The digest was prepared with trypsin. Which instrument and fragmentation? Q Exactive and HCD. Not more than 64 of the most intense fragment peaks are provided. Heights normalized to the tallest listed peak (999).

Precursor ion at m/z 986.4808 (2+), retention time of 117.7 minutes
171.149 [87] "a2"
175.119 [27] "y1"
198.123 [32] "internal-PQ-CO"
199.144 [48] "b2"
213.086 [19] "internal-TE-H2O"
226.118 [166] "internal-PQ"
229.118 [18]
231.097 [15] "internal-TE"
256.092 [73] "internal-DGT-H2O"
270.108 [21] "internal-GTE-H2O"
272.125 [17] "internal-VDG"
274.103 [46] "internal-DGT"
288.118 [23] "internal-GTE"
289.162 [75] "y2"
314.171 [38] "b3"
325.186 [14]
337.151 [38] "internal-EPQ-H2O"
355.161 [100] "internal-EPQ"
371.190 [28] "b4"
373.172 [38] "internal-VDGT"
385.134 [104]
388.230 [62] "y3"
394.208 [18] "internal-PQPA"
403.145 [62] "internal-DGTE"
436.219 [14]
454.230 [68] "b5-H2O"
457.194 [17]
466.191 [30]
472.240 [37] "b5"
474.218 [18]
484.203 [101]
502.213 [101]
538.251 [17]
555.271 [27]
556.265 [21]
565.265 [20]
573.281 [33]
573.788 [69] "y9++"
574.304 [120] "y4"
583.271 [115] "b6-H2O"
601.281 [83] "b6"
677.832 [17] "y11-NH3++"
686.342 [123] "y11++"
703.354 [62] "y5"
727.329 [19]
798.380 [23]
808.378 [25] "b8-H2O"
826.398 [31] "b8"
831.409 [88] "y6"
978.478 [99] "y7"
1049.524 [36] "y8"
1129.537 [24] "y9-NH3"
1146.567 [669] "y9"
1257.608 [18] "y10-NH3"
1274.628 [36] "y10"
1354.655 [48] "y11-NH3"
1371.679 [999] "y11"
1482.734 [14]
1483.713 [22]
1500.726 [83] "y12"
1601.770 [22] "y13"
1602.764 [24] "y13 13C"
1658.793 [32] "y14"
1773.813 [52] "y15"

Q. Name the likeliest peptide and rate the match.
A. VVDGTEPQPAFQEWVNR, probability 0.99